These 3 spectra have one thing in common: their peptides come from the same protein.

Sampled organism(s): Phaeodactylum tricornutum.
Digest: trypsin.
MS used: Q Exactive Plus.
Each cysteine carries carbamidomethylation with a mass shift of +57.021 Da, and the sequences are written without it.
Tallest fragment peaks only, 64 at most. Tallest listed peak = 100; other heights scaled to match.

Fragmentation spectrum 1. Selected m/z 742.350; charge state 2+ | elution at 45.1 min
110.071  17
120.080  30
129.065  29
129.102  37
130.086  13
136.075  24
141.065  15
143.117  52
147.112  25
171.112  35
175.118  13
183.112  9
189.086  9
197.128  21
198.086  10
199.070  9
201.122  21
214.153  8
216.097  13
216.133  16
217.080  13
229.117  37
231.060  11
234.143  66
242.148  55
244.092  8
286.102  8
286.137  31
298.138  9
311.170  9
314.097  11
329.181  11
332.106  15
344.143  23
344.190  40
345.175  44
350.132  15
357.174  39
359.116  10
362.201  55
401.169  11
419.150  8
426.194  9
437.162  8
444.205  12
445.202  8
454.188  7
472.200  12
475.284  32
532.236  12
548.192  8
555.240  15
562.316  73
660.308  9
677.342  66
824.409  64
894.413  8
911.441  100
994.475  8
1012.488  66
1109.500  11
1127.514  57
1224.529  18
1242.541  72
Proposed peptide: AGLDDTSFDSLQSK [high, 99%]
Ions assigned:
  147.112 y1+
  234.143 y2+
  362.201 y3+
  475.284 y4+
  562.316 y5+
  677.342 y6+
  824.409 y7+
  911.441 y8+
  1012.488 y9+
  1127.514 y10+
  1242.541 y11+
  129.065 b2+
  242.148 b3+
  357.174 b4+
  472.200 b5+
  129.102 y1-H2O+
  130.086 y1-NH3+
  216.133 y2-H2O+
  344.190 y3-H2O+
  345.175 y3-NH3+
  894.413 y8-NH3+
  994.475 y9-H2O+
  1109.500 y10-H2O+
  1224.529 y11-H2O+
  454.188 b5-H2O+
  555.240 b6-H2O+
  214.153 a3+
  329.181 a4+
  444.205 a5+
  143.117 GL-CO internal
  171.112 GL internal
  183.112 SL-H2O internal
  189.086 TS internal
  198.086 QS-H2O internal
  199.070 DT-H2O internal
  201.122 SL internal
  216.097 QS internal
  217.080 DT internal
  229.117 LD internal
  231.060 DD internal
  286.137 GLD internal
  314.097 DDT-H2O internal
  332.106 DDT internal
  344.143 LDD internal
  350.132 SFD internal
  437.162 SFDS internal
  120.080 Imm-F

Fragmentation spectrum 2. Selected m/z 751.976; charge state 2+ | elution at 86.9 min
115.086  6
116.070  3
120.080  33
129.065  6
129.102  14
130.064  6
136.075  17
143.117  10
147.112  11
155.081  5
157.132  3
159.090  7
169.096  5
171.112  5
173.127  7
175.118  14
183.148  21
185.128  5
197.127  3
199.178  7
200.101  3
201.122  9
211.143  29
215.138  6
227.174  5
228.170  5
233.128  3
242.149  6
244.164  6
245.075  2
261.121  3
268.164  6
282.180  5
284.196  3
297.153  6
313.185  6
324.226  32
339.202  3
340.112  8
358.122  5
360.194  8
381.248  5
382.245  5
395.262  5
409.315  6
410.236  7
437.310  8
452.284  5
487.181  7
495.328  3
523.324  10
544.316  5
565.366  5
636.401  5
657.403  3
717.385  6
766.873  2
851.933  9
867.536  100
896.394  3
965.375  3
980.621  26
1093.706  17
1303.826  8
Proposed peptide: GAAPLLLPLLALGAGR [high, 99%]
Ions assigned:
  175.118 y1+
  360.194 y4+
  544.316 y6+
  657.403 y7+
  867.536 y9+
  980.621 y10+
  1093.706 y11+
  1303.826 y13+
  129.065 b2+
  200.101 b3+
  297.153 b4+
  410.236 b5+
  523.324 b6+
  636.401 b7+
  382.245 a5+
  495.328 a6+
  242.149 ALG internal
  282.180 APL internal
  313.185 ALGA internal
  324.226 PLL internal
  395.262 APLL internal
  437.310 PLLL internal
  565.366 PLLALG internal

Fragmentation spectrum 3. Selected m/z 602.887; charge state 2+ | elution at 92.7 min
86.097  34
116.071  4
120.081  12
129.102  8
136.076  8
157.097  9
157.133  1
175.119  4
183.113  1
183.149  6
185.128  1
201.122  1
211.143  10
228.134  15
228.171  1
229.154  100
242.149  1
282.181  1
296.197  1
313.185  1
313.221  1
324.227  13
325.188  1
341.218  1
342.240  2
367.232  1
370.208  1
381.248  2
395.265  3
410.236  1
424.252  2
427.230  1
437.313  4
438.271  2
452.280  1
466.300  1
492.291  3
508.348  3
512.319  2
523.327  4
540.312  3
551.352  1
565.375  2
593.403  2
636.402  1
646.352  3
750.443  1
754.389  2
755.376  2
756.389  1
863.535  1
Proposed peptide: GVALGAAPLLLPL [high, 99%]
Ions assigned:
  229.154 y2+
  342.240 y3+
  157.097 b2+
  228.134 b3+
  341.218 b4+
  540.312 b7+
  750.443 b9+
  863.535 b10+
  211.143 y2-H2O+
  324.227 y3-H2O+
  437.313 y4-H2O+
  129.102 a2+
  313.221 a4+
  512.319 a7+
  157.133 AL-CO internal
  185.128 AL internal
  242.149 ALG internal
  282.181 APL internal
  313.185 ALGA internal
  395.265 APLL internal
  86.097 Imm-L/I

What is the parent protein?
Uncharacterized protein (PTTT1_LOCUS9473, A0A8J9SXT2).

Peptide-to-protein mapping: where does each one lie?
AGLDDTSFDSLQSK (90-103), GVALGAAPLLLPL (189-201), GAAPLLLPLLALGAGR (193-208).

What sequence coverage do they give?
The sequence coverage is 34 of 250 residues, equal to 14%.